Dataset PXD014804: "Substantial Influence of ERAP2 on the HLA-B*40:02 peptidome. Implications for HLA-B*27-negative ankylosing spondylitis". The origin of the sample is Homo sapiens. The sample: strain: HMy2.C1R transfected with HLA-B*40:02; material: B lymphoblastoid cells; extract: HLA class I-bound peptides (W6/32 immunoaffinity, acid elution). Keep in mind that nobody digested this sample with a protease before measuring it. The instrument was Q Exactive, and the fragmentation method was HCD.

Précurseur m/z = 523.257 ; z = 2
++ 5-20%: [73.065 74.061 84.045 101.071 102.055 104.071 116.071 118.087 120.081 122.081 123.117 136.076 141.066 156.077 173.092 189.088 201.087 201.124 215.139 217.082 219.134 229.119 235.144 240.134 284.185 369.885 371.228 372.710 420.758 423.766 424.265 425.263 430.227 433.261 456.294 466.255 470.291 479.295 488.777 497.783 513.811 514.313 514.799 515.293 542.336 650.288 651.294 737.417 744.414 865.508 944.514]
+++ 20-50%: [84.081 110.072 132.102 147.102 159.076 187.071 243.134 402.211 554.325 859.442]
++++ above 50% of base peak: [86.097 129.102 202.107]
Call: GEDGYVRIH
Chance of being right: 95%
Modifications: none
Molecular formula: C45H68N14O15
Calculated monoisotopic mass: 1044.4989 Da
Cleavages seen: 4 of 8
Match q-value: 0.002
Protein match: Eukaryotic translation initiation factor 3 subunit I (EIF3I, Q13347)
Location: 304-312
Precursor neutral mass: 1044.499 Da
Residues the ladder does not order: G1-E2, G4-V6, R7-I8
Fragment ions: 86.097 (imm L/I); 159.076 (a2); 187.071 (b2); 859.442 (y7); 110.072 (imm H); 744.414 (y6); 102.055 (imm E); 156.077 (y1); 84.045 (imm E-H2O); 136.076 (imm Y); 430.227 (y7 2+); 425.263 (y3); 372.710 (y6 2+)